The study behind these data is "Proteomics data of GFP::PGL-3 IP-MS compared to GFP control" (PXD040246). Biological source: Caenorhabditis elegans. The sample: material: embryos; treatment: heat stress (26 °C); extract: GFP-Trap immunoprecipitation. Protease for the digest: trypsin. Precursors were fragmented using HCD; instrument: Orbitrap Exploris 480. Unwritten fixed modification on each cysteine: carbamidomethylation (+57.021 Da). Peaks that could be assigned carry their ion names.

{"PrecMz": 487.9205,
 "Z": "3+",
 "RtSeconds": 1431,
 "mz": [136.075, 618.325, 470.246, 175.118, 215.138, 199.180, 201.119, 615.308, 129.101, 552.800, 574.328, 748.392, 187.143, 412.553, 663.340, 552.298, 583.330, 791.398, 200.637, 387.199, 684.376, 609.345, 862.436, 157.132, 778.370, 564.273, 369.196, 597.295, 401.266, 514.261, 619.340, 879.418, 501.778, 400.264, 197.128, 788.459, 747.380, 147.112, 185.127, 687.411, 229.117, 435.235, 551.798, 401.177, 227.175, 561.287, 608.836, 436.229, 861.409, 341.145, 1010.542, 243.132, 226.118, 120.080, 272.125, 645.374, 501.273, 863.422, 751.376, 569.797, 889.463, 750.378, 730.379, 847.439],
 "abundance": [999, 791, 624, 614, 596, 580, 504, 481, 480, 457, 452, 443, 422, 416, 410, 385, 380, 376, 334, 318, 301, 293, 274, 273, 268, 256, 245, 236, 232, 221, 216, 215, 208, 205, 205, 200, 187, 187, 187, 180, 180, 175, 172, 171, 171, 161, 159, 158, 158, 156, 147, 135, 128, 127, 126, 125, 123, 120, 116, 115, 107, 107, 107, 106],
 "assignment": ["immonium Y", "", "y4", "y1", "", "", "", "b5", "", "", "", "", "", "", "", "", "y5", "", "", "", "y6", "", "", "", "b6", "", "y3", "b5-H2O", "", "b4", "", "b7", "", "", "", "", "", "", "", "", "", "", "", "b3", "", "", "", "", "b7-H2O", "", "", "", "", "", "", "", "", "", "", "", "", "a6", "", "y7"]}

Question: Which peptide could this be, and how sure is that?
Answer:
1) RDEITYTLTGHR, probability 0.99